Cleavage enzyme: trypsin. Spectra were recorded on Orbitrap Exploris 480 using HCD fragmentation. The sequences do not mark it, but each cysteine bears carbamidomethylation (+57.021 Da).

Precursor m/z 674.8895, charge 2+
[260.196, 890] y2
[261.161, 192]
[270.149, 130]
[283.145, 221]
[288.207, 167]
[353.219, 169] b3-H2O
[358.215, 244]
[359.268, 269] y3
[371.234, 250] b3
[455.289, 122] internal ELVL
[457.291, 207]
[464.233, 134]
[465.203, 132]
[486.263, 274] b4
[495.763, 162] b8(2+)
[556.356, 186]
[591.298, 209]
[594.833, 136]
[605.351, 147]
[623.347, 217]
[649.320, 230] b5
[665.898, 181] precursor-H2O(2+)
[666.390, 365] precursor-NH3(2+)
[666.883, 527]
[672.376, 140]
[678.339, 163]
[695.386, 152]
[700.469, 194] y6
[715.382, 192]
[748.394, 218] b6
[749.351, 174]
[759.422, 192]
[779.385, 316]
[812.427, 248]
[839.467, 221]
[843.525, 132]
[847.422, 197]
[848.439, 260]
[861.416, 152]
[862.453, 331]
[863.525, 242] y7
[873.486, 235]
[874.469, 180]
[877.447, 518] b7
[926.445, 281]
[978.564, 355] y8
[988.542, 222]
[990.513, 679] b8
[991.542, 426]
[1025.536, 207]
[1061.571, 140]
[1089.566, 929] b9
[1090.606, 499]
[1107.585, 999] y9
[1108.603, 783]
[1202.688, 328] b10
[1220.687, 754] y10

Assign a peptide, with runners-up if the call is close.
KLEDYVELVLK (99%)

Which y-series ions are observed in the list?
y2, y3, y6, y7, y8, y9 and y10.